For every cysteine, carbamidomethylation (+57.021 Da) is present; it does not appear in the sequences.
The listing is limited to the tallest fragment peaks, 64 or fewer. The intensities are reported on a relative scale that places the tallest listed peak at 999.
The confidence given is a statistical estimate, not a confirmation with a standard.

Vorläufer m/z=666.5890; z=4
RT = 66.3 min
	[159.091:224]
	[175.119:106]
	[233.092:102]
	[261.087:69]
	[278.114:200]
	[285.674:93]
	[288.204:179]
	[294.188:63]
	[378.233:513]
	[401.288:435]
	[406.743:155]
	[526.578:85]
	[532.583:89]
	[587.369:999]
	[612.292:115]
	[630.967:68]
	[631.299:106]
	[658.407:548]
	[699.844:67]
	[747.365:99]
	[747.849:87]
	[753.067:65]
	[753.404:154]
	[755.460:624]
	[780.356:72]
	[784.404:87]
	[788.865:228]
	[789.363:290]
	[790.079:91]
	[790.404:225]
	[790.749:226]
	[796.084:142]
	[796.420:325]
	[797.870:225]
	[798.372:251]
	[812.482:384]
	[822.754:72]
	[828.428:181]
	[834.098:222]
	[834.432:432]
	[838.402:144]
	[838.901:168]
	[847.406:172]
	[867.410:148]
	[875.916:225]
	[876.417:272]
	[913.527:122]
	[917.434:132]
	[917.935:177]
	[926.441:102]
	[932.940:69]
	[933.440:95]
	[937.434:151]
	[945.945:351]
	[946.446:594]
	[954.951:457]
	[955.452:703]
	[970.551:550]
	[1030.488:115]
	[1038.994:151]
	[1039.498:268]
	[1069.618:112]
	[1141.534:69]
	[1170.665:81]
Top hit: YNESGPHSLGVHSQTVGTGPAWILR
Conf.: 0.99
Modified residues: none; Mass error: +0.6 ppm; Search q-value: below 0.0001; Protein's organism: Ferrimicrobium acidiphilum; Precursor neutral mass: 2662.327 Da; Order taken from the database: S4-V11, H12-Q14
Explained peaks:
	[159.091:224] [imm(W)]
	[175.119:106] [y1]
	[233.092:102] [unassigned]
	[261.087:69] [b2-17]
	[278.114:200] [b2]
	[285.674:93] [y4-17^2+]
	[288.204:179] [y2]
	[294.188:63] [y4^2+]
	[378.233:513] [y6^2+]
	[401.288:435] [y3]
	[406.743:155] [y7^2+]
	[526.578:85] [unassigned]
	[532.583:89] [unassigned]
	[587.369:999] [y4]
	[612.292:115] [unassigned]
	[630.967:68] [unassigned]
	[631.299:106] [unassigned]
	[658.407:548] [y5]
	[699.844:67] [unassigned]
	[747.365:99] [unassigned]
	[747.849:87] [unassigned]
	[753.067:65] [y22^3+]
	[753.404:154] [y14-17^2+]
	[755.460:624] [y6]
	[780.356:72] [unassigned]
	[784.404:87] [unassigned]
	[788.865:228] [b15-18^2+]
	[789.363:290] [b15-17^2+]
	[790.079:91] [unassigned]
	[790.404:225] [unassigned]
	[790.749:226] [unassigned]
	[796.084:142] [y23^3+]
	[796.420:325] [y23^3+ iso1]
	[797.870:225] [b15^2+]
	[798.372:251] [b15^2+ iso1]
	[812.482:384] [y7]
	[822.754:72] [unassigned]
	[828.428:181] [unassigned]
	[834.098:222] [y24^3+]
	[834.432:432] [y24^3+ iso1]
	[838.402:144] [b16-18^2+]
	[838.901:168] [b16-18^2+ iso1]
	[847.406:172] [b16^2+]
	[867.410:148] [b17-17^2+]
	[875.916:225] [b17^2+]
	[876.417:272] [b17^2+ iso1]
	[913.527:122] [y8]
	[917.434:132] [b18-18^2+]
	[917.935:177] [b18-18^2+ iso1]
	[926.441:102] [b18^2+]
	[932.940:69] [unassigned]
	[933.440:95] [unassigned]
	[937.434:151] [unassigned]
	[945.945:351] [b19-18^2+]
	[946.446:594] [b19-17^2+]
	[954.951:457] [b19^2+]
	[955.452:703] [b19^2+ iso1]
	[970.551:550] [y9]
	[1030.488:115] [b21-17^2+]
	[1038.994:151] [b21^2+]
	[1039.498:268] [b21^2+ iso1]
	[1069.618:112] [y10]
	[1141.534:69] [b11]
	[1170.665:81] [y11]

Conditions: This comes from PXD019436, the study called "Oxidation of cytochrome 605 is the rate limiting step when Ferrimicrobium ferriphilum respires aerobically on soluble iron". Species of origin: Ferrimicrobium acidiphilum DSM 19497. The sample: strain: DSM 19497; material: cells. enzyme=trypsin. Setup: Orbitrap Fusion, HCD.